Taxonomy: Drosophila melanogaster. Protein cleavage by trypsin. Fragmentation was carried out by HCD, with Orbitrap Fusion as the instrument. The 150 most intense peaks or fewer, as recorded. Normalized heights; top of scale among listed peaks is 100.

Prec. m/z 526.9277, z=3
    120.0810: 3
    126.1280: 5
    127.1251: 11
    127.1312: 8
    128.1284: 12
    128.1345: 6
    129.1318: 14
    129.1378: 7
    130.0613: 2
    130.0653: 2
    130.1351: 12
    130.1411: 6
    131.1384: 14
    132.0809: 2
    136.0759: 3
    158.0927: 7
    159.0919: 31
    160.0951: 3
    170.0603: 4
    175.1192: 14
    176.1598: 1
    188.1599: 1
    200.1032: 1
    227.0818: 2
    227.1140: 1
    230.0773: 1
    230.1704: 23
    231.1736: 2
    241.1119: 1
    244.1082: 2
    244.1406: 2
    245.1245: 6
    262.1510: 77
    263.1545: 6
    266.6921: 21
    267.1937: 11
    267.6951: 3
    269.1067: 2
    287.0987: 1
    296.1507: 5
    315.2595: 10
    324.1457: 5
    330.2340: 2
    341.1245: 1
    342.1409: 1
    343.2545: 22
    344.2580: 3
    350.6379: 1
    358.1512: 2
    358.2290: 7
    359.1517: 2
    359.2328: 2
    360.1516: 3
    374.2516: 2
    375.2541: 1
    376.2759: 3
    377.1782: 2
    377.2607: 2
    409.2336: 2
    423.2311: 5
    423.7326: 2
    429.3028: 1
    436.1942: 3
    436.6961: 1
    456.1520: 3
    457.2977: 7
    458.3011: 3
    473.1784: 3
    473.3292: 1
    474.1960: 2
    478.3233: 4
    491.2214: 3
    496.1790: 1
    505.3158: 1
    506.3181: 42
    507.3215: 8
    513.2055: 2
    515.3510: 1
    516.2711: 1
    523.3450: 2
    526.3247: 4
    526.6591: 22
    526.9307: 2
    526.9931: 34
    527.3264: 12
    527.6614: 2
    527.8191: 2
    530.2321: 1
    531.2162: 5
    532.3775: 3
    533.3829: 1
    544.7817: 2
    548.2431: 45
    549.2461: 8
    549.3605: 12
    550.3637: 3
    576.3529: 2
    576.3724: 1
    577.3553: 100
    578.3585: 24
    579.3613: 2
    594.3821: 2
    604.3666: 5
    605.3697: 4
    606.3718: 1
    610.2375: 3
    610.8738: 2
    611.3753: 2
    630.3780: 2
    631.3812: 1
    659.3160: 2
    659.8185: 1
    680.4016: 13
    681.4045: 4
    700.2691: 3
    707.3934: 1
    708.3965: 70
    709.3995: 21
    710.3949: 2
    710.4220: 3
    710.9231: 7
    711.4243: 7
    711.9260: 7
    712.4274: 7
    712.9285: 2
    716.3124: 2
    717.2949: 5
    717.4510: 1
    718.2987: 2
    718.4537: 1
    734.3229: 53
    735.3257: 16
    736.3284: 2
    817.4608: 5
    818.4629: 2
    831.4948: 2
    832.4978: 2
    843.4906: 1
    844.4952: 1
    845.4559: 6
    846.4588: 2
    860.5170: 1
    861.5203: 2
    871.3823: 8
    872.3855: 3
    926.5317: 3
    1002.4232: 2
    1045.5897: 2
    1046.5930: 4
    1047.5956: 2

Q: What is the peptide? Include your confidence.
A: [+229.1629]-IYAMHWGNDSR - 0.99

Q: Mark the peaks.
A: reporter ion at 126.1280; reporter ion at 127.1251; reporter ion at 127.1312; reporter ion at 128.1284; reporter ion at 128.1345; reporter ion at 129.1318; reporter ion at 129.1378; reporter ion at 130.1351; reporter ion at 130.1411; reporter ion at 131.1384; Y immonium at 136.0759; y1-17 at 158.0927; W immonium at 159.0919; W immonium+i at 160.0951; y1 at 175.1192; internal ND at 230.0773; intact tag at 230.1704; intact tag+i at 231.1736; internal MH-28 at 241.1119; internal WG at 244.1082; y2-18 at 244.1406; y2-17 at 245.1245; y2 at 262.1510; y2+i at 263.1545; internal MH at 269.1067; internal GND at 287.0987; internal HW-28 at 296.1507; a1 at 315.2595; internal HW at 324.1457; b1 at 343.2545; b1+i at 344.2580; internal WGN at 358.1512; y3-17 at 360.1516; y3 at 377.1782; b5(2+) at 423.2311; b5(2+)+i at 423.7326; y7(2+) at 436.1942; y7(2+)+i at 436.6961; internal WGND at 473.1784; y4-17 at 474.1960; a2 at 478.3233; y4 at 491.2214; b2 at 506.3181; b2+i at 507.3215; b6(2+) at 516.2711; precursor(3+) at 526.9307; y5-18 at 530.2321; y5-17 at 531.2162; b7(2+) at 544.7817; y5 at 548.2431; y5+i at 549.2461; a3 at 549.3605; a3+i at 550.3637; b3 at 577.3553; b3+i at 578.3585; b3+2i at 579.3613; b9(2+) at 659.3160; b9(2+)+i at 659.8185; a4 at 680.4016; a4+i at 681.4045; b4 at 708.3965; b4+i at 709.3995; y6-18 at 716.3124; y6-17 at 717.2949; y6-17+i at 718.2987; y6 at 734.3229; y6+i at 735.3257; y6+2i at 736.3284; a5 at 817.4608; a5+i at 818.4629; b5 at 845.4559; b5+i at 846.4588; y7 at 871.3823; y7+i at 872.3855; y8 at 1002.4232

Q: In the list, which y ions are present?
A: y1, y2, y3, y4, y5, y6, y7 and y8.

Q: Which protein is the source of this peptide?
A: Guanine nucleotide-binding protein subunit beta-1 (Gbeta13F, P26308), residues 58 to 68.

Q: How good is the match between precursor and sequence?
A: Expected m/z 526.9277; deviation +0.1 ppm.

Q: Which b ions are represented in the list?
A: b1, b2, b3, b4, b5, b6, b7 and b9.